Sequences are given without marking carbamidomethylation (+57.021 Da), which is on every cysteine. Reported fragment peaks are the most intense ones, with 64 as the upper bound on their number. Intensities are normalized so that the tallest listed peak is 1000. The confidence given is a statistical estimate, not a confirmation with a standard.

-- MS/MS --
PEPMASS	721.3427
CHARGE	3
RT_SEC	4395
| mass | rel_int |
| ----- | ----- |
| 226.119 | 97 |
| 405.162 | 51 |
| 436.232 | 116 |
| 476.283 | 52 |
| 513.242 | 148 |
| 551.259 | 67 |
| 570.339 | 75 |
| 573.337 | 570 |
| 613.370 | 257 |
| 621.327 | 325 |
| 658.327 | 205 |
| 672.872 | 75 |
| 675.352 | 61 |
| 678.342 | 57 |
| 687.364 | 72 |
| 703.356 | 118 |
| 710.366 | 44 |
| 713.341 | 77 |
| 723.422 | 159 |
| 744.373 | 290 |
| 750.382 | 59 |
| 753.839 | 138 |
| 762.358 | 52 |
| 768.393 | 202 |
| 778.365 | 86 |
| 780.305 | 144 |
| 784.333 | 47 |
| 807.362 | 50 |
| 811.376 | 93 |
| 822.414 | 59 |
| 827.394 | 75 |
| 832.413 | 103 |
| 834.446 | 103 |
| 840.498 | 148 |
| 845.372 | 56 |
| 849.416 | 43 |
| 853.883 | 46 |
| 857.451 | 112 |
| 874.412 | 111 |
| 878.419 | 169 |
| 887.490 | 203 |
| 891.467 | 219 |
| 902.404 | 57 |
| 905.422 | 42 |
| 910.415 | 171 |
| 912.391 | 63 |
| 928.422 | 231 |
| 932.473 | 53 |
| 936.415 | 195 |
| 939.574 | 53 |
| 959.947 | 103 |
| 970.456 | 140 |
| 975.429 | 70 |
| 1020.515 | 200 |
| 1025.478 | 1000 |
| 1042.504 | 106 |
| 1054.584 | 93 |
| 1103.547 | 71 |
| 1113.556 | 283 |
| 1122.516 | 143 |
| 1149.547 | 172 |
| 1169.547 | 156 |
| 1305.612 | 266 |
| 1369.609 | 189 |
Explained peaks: y4 = 476.283; y5 = 573.337; y7 = 834.446; y8 = 891.467; y9 = 1020.515; y12 = 1369.609; y13^2 = 753.839; y15^2 = 853.883; y16^2 = 910.415; y17^2 = 959.947; y10-64 = 1103.547; y10-18 = 1149.547; y12-64 = 1305.612; y15-17^2 = 845.372; y16-64^2 = 878.419; b3-18 = 226.119
Possible peptides:
#1 GSVVLAEHSDM(+15.99)EGNFPTVTR (strong, 90%)
Chemical formula: C91H144N26O33S
Matched intensity: 29%
Bond coverage: 10 of 19
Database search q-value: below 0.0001
Source protein: Putative vesicle-associated membrane protein (BN1205_025150, B9Q5D6)
Species: Toxoplasma gondii
Residues whose order the peaks leave open: G1-V3, A6-E7, S9-M11, N14-F15, T17-R20

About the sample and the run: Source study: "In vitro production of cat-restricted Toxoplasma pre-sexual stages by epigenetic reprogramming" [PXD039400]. Organisms in this study: Homo sapiens and Toxoplasma gondii RH. Proteins were proteolysed with trypsin. Acquisition was done on Q Exactive HF.